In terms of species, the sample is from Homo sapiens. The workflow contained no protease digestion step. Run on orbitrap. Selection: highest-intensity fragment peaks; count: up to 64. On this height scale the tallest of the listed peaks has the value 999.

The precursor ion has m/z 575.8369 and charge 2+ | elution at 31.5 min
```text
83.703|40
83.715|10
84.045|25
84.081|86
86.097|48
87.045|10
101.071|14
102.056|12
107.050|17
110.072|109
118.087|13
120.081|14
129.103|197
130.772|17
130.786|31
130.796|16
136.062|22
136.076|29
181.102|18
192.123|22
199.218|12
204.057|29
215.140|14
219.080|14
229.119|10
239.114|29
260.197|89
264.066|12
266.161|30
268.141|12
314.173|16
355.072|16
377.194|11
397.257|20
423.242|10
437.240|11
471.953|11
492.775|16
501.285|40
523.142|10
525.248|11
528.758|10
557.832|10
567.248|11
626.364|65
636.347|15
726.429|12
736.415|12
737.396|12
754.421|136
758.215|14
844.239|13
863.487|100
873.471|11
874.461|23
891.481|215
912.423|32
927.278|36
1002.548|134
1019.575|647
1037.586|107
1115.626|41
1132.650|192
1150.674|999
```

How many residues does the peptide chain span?
Number of residues: 9.

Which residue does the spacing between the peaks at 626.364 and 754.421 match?
Taking the difference yields 128.057, in agreement with glutamine (Q), residue mass 128.059.

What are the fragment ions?
260.197 is y2 +KL | 397.257 is y3 +H | 626.364 is b5 | 754.421 is b6 +Q | 891.481 is b7 +H | 1019.575 is b8 +K | 636.347 is y5-H2O | 268.141 is b2-NH3 | 736.415 is b6-H2O | 737.396 is b6-NH3 | 873.471 is b7-H2O | 874.461 is b7-NH3 | 437.240 is b7-H2O++ | 1002.548 is b8-NH3 | 501.285 is b8-H2O++ | 101.071 is a1 | 726.429 is a6 | 863.487 is a7 | 1150.674 is prec | 266.161 is internal-HK | 84.045 is Imm-E-H2O | 84.081 is Imm-K-NH3 | 86.097 is Imm-L/I | 102.056 is Imm-E | 110.072 is Imm-H

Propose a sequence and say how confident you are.
QRVLEQHKL
How sure: 99%

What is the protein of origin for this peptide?
Moesin (MSN, P26038), residues 155 to 163; the same sequence is also encoded elsewhere (other genes: 1).

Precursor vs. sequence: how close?
Theory gives m/z 575.8382; the error is then -2.3 ppm.

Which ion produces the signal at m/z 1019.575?
What appears at m/z 1019.575 is b8, namely the first 8 residues (QRVLEQHK), charge 1+.

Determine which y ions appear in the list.
y2 and y3.